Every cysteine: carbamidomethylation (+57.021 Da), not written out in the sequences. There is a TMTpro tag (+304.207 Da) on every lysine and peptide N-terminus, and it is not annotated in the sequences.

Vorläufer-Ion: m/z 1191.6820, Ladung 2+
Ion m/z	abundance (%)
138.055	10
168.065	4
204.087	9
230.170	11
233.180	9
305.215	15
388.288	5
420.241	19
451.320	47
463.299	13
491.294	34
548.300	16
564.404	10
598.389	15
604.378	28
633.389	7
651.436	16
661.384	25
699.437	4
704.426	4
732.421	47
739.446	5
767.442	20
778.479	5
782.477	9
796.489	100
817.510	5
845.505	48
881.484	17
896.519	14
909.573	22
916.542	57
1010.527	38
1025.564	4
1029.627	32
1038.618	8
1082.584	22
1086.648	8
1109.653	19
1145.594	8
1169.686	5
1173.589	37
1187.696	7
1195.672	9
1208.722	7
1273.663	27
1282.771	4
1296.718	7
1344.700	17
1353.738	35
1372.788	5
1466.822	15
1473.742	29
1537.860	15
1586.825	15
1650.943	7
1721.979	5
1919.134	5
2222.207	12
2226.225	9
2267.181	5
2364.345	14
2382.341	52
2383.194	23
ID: DQLALAIGTLGENMSLK (confidence 99%)
Mods: only the fixed ones | Precursor error: +0.4 ppm | Cleavages seen: 16 of 16 | Source protein: Elongation factor Ts, mitochondrial (Tsfm, Q9QYU2) | Species: Rattus norvegicus
Assigned peaks: {"whole tag": 305.22, "b1": 420.24, "y1": 451.32, "b2": 548.30, "y2": 564.40, "a3": 633.39, "y3": 651.44, "b3": 661.38, "a4": 704.43, "b4": 732.42, "y4": 782.48, "a5": 817.51, "b5": 845.51, "y5": 896.52, "b6": 916.54, "y6": 1025.56, "b7": 1029.63, "y7": 1082.58, "b8": 1086.65, "b9-H2O": 1169.69, "b9": 1187.70, "y8": 1195.67, "b10-H2O": 1282.77, "y9": 1296.72, "y10": 1353.74, "y11": 1466.82, "y12": 1537.86, "y13": 1650.94, "y14": 1721.98}

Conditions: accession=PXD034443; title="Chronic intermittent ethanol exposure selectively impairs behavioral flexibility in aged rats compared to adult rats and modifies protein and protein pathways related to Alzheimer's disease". Sampled organism(s): Rattus norvegicus. Sample conditions: material: hippocampus; time: aged (70 weeks old at start); tmt mix: ethanol gavage and water gavage rats; fraction: 13. Protease: trypsin. The spectra were recorded on Q Exactive HF.